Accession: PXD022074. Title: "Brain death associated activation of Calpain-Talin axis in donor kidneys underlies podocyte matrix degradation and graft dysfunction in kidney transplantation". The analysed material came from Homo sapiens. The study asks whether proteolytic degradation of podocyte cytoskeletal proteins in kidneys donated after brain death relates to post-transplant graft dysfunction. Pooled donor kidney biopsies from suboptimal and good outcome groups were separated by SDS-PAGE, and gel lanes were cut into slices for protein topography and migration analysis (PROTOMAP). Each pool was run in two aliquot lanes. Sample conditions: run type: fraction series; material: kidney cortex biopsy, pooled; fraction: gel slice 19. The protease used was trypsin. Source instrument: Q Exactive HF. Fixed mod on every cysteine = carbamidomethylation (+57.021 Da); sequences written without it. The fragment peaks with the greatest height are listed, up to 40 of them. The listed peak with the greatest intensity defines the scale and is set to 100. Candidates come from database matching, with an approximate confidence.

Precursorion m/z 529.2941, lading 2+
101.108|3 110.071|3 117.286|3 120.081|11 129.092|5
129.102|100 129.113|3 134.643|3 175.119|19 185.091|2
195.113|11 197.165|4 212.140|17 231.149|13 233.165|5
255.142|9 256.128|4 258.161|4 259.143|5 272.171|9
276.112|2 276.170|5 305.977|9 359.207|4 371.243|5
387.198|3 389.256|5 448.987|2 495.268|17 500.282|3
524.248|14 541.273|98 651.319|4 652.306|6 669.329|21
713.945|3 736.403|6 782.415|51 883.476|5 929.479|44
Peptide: KFLQPGS[Formyl]PR
Posterior probability: 90%
Formula: C48H76N14O13; Calculated mass: 1056.5716 Da; Intensity explained: 60%; Order not fixed by the main ion series: P5-G6
Fragment assignments: a1+ at 101.11, immonium F at 120.08, immonium R at 129.11, y1+ at 175.12, y2-NH3+ at 255.14, b2-H2O+ at 258.16, b2-NH3+ at 259.14, y2+ at 272.17, b2+ at 276.17, b3-H2O+ at 371.24, y3+ at 387.20, b3+ at 389.26, b4-NH3+ at 500.28, y5-NH3+ at 524.25, y5+ at 541.27, y6-H2O+ at 651.32, y6-NH3+ at 652.31, y6+ at 669.33, y7+ at 782.42, y8+ at 929.48